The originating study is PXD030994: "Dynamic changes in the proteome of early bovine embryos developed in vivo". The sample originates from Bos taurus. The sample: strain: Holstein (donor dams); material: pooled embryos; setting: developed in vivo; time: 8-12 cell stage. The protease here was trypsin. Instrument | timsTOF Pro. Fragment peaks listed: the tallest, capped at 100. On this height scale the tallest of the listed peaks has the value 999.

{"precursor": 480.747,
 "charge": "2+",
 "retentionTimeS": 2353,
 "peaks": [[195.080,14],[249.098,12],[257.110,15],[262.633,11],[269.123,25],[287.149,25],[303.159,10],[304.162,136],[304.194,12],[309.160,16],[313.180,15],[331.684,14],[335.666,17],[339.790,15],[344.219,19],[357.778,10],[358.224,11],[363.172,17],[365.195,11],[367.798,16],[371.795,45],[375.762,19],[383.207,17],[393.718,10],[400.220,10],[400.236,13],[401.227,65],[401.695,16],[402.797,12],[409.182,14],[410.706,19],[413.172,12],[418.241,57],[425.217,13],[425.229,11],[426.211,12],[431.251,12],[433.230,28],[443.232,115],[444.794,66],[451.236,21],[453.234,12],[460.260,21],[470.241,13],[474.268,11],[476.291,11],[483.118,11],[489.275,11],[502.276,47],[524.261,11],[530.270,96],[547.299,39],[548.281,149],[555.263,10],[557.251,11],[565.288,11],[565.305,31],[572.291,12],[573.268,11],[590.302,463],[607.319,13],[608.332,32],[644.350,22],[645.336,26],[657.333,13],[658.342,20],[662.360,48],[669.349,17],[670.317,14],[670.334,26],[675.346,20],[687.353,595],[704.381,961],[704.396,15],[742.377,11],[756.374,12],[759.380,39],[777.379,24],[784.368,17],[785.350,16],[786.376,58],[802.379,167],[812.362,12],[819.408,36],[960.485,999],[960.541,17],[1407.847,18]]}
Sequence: (ac)-VDPFRER (99%)
PTMs: acetylation on the N-terminus
Elemental formula: C42H65N13O13
Theoretical neutral mass: 959.4825 Da
Cleavages seen: 5 of 6
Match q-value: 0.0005
Neutral mass: 959.479 Da
Stretches of unproven order: P3-F4
Matched peaks:
257.11  b2
304.16  y2
401.23  internal-PFR
401.70  y6-NH3++
443.23  y3-NH3
460.26  y3
530.27  internal-PFRE
590.30  y4-NH3
657.33  b5
687.35  y5-NH3
704.38  y5
786.38  b6
802.38  y6-NH3
819.41  y6
960.49  p